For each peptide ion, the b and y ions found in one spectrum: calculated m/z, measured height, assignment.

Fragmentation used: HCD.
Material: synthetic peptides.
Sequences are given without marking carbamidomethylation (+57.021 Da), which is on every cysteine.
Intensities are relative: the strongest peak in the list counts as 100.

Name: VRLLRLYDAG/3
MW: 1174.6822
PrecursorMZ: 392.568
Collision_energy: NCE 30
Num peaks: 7
147.076 2 y2
256.177 1 b2
319.727 7 b5++
376.269 4 b6++
457.800 8 b7++
515.314 100 b8++
550.832 5 b9++

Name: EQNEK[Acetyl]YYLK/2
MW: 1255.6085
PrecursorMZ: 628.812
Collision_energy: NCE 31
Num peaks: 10
147.113 59 y1
258.108 20 b2
260.197 53 y2
372.151 2 b3
423.260 62 y3
586.324 71 y4
671.299 2 b5
756.429 72 y5
885.472 36 y6
999.515 100 y7

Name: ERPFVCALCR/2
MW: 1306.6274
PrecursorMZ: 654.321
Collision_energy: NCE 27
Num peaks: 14
175.119 12 y1
286.151 34 b2
511.749 21 y8++
519.271 2 y4
589.800 100 y9++
629.341 2 b5
679.301 8 y5
778.370 5 y6
789.371 2 b6
860.408 5 b7
925.438 2 y7
973.492 9 b8
1022.491 73 y8
1133.523 7 b9

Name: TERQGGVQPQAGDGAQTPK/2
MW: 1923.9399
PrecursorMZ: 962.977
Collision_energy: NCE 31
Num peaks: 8
244.166 100 y2
345.213 27 y3
601.330 55 y6
728.369 9 b7
856.427 64 b8
1069.527 27 y11
1081.538 9 b10
1324.624 27 b13

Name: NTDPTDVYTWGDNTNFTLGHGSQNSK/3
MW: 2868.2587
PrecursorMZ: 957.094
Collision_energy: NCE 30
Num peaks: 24
147.113 4 y1
216.098 100 b2
234.145 10 y2
331.125 22 b3
348.188 6 y3
428.178 10 b4
476.246 5 y4
563.278 7 y5
620.300 42 y6
743.321 24 b7
752.861 7 y14++
757.359 19 y7
810.374 7 y15++
814.380 61 y8
838.885 35 y16++
927.464 29 y9
931.924 28 y17++
982.448 44 y18++
1028.512 27 y10
1063.980 56 y19++
1113.514 6 y20++
1175.580 7 y11
1270.078 27 y23++
1289.623 7 y12

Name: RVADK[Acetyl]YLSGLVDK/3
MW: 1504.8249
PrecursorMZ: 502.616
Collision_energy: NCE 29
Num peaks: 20
147.113 10 y1
262.140 20 y2
306.677 20 b5++
327.214 1 b3
361.208 14 y3
366.219 3 y7++
388.208 5 b6++
442.241 18 b4
444.751 2 b7++
474.292 4 y4
488.267 5 b8++
531.314 24 y5
532.803 1 y9++
612.346 94 b5
618.346 100 y6
731.430 51 y7
775.410 70 b6
888.494 6 b7
894.493 14 y8
1032.547 2 b9

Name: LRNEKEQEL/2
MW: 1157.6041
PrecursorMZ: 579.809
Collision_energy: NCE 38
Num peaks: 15
132.102 26 y1
261.145 5 y2
270.192 19 b2
321.190 4 b5++
384.235 15 b3
385.711 30 b6++
449.741 24 b7++
513.278 100 b4
514.262 31 b8++
523.267 22 y8++
641.373 68 b5
770.416 52 b6
898.474 22 b7
1027.517 5 b8
1045.527 7 y8

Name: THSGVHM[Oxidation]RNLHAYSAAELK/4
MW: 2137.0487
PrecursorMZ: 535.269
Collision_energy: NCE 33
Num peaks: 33
147.113 59 y1
239.114 100 b2
260.197 87 y2
326.146 8 b3
389.239 6 y3
429.544 33 b11+++
453.223 19 b12+++
460.277 12 y4
482.236 9 b5
495.256 8 y9++
507.577 9 b13+++
518.741 10 b9++
531.314 14 y5
536.588 17 b14+++
552.947 5 y14+++
560.267 24 b15+++
575.283 29 b10++
583.946 11 b16+++
604.977 7 y16+++
618.346 73 y6
626.960 3 b17+++
633.988 48 y17+++
643.812 22 b11++
679.331 13 b12++
760.862 9 b13++
781.409 47 y7
804.378 7 b14++
839.897 10 b15++
852.446 37 y8
875.416 13 b16++
939.937 9 b17++
989.505 2 y9
1149.558 2 b10

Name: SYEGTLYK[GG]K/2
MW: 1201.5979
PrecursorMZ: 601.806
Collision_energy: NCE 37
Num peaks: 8
147.113 34 y1
251.103 57 b2
389.251 100 y2
552.314 72 y3
665.398 25 y4
766.446 12 y5
823.467 55 y6
952.510 37 y7

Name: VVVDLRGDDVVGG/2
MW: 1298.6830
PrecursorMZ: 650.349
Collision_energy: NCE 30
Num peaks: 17
133.061 20 y2
199.144 40 b2
232.129 18 y3
298.213 4 b3
413.239 3 b4
485.254 20 b9++
534.788 4 b10++
584.322 2 b11++
682.425 3 b6
854.473 6 b8
887.458 10 y9
969.500 79 b9
1002.485 12 y10
1068.568 100 b10
1101.553 35 y11
1167.637 12 b11
1200.622 4 y12

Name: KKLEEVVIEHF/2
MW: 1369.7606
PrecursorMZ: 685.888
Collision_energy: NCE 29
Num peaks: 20
166.086 9 y1
257.197 41 b2
303.145 100 y2
370.281 20 b3
432.188 34 y3
499.324 9 b4
545.272 27 y4
603.348 78 b10++
621.840 62 y10++
628.366 12 b5
644.340 22 y5
727.435 20 b6
743.409 14 y6
826.503 22 b7
872.451 19 y7
939.587 28 b8
1001.494 28 y8
1068.630 61 b9
1114.578 64 y9
1242.673 17 y10

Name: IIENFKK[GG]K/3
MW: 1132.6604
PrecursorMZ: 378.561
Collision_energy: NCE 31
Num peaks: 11
147.113 21 y1
227.175 10 b2
332.711 23 y4++
389.251 100 y2
389.732 51 y5++
454.253 91 y6++
510.795 70 y7++
517.346 67 y3
664.414 79 y4
778.457 98 y5
907.500 62 y6

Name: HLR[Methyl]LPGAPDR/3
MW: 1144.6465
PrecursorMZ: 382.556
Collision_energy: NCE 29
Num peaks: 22
175.119 37 y1
194.103 7 y3++
211.137 14 b3++
251.150 8 b2
267.679 5 b4++
290.146 3 y2
306.659 9 y6++
316.206 1 b5++
344.716 9 b6++
380.235 12 b7++
387.199 19 y3
421.267 4 b3
448.259 23 y8++
458.236 6 y4
486.275 9 b9++
504.801 100 y9++
515.257 22 y5
534.351 3 b4
612.310 21 y6
688.425 5 b6
725.394 5 y7
759.462 7 b7